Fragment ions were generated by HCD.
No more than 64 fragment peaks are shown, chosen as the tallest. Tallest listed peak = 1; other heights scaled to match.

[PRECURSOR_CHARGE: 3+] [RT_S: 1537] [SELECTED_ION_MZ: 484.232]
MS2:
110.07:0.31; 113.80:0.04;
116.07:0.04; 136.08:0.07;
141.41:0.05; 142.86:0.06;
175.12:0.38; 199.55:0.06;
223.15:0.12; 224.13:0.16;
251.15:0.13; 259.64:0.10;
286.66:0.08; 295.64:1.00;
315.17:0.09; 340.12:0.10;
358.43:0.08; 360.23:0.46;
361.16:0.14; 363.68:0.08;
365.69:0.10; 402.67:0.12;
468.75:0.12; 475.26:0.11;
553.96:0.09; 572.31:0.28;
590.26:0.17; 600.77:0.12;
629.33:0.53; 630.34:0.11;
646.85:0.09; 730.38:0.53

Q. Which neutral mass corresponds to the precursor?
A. 1449.674 Da, calculated as (m/z − 1.00728) × 3.

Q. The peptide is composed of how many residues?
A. Residue count: 13.

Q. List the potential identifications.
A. HISHDMTGPDGKR
P(correct): 99%

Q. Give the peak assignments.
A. Imm-H 110.07, y1 175.12, a2 223.15, b2 251.15, y5++ 286.66, b5++ 295.64, y6++ 315.17, internal SHD 340.12, y3 360.23, b6++ 361.16, y7++ 365.69, b7-H2O++ 402.67, y4 475.26, y5 572.31, b5 590.26, y11++ 600.77, y6 629.33, y7 730.38

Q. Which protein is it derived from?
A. Homeobox protein Hox-B5 (HOXB5, P09067), residues 184 to 196.

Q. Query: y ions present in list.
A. y1, y3, y4, y5, y6, y7 and y11.

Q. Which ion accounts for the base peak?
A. m/z 295.64 is identified as b5++, representing the first 5 residues (HISHD), charge 2+.